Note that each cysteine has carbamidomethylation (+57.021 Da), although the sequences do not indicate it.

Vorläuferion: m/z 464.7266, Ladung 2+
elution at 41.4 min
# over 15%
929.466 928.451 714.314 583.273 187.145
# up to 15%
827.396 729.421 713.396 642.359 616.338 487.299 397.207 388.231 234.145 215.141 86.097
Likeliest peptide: TLMGEYSK (confident, 99%)
PTMs: none | Molecular formula: C40H65N9O14S | Theoretical neutral mass: 927.4372 Da | Precursor mass error: +1.6 ppm | Share of listed intensity explained: 85% | Observed mass: 927.439 Da
Interpreted peaks:
- y2+, 234.145
- y3+, 397.207
- y5+, 583.273
- y6+, 714.314
- y7+, 827.396
- b2+, 215.141
- a2+, 187.145
- prec+, 928.451
- immonium L/I, 86.097

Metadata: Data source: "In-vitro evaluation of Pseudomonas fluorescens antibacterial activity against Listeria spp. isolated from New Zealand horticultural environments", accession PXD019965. Sample: Pseudomonas fluorescens. Sample details: material: cells; medium: BHI broth; time: 24 h growth; extract: whole-cell lysate, tryptic digest. The proteins were cleaved with trypsin. The spectra were recorded on TripleTOF 6600.